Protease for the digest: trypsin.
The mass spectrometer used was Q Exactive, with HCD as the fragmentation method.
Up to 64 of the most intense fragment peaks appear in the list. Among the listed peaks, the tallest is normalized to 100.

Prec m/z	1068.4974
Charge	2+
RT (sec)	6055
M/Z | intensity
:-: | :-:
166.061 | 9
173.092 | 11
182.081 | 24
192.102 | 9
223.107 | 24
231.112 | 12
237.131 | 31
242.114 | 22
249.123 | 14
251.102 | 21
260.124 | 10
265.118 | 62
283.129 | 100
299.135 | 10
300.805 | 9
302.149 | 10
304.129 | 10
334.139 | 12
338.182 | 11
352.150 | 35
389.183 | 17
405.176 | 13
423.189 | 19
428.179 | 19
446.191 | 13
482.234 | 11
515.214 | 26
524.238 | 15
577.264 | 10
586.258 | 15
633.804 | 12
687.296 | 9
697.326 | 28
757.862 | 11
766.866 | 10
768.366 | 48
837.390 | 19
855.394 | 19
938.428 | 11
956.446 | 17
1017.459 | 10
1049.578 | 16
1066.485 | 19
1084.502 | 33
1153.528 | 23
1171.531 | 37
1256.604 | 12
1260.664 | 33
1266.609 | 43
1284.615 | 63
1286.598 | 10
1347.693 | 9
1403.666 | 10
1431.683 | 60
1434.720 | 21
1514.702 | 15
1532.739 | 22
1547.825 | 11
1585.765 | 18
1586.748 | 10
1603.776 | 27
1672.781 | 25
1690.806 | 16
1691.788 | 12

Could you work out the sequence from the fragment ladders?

A precursor at m/z 1068.4974 with charge 2+ means a neutral mass of 2134.980 Da.

Beginning at water plus a proton (19.018), read the y ions from the C-terminus:
y1 182.081: +163.063 = Y
y2 283.129: +101.048 = T
y3 446.191: +163.062 = Y
What is left from the last y ion to MH+: 1689.80 = a stretch that the mass alone does not identify

b ions read from the N-terminal end; the starting point is a proton (1.007):
b2 237.131: +236.124 = a mass that would fit H + V
b3 338.182: +101.051 = T
b5 482.234: +144.052 = a mass that would fit G + S
b? 697.326: +215.092 = a mass that would fit N + T, or Q + S
b? 768.366: +71.040 = A
b? 855.394: +87.028 = S
b? 956.446: +101.052 = T
b? 1084.502: +128.056 = Q
b? 1171.531: +87.029 = S
b? 1284.615: +113.084 = L/I
b? 1431.683: +147.068 = F
b? 1532.739: +101.056 = T
b? 1603.776: +71.037 = A
b? 1690.806: +87.030 = S
MH+ less water exceeds the last b ion by 427.17, corresponding to a stretch that the mass alone does not identify

That gives [gap 236.124]T[gap 144.052][gap 215.092]ASTQSLFTASYTY; these steps do not settle the rest. L is written for L/I.

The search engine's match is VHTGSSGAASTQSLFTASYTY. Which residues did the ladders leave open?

Gap 236.124 -> VH (236.127)
Gap 144.052 -> GS (144.053)
Gap 215.092 -> SGA (215.091)
Total: 2134.981 Da calculated, 2134.980 Da from the precursor.

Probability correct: 99%
Labelled peaks: 182.081 is y1+; 283.129 is y2+; 446.191 is y3+; 237.131 is b2+; 338.182 is b3+; 482.234 is b5+; 697.326 is b8+; 768.366 is b9+; 855.394 is b10+; 956.446 is b11+; 1084.502 is b12+; 1171.531 is b13+; 1284.615 is b14+; 1431.683 is b15+; 1532.739 is b16+; 766.866 is b16++; 1603.776 is b17+; 1690.806 is b18+; 265.118 is y2-H2O+; 428.179 is y3-H2O+; 515.214 is y4-H2O+; 687.296 is y6-H2O+; 837.390 is b10-H2O+; 938.428 is b11-H2O+; 1066.485 is b12-H2O+; 1153.528 is b13-H2O+; 577.264 is b13-H2O++; 1266.609 is b14-H2O+; 633.804 is b14-H2O++; 757.862 is b16-H2O++; 1585.765 is b17-H2O+; 1586.748 is b17-NH3+; 1672.781 is b18-H2O+; 173.092 is internal TA; 223.107 is internal SY-CO; 231.112 is internal FT-H2O; 242.114 is internal AST-H2O; 249.123 is internal FT; 251.102 is internal SY; 260.124 is internal AST; 334.139 is internal SYT-H2O; 352.150 is internal SYT; 423.189 is internal TASY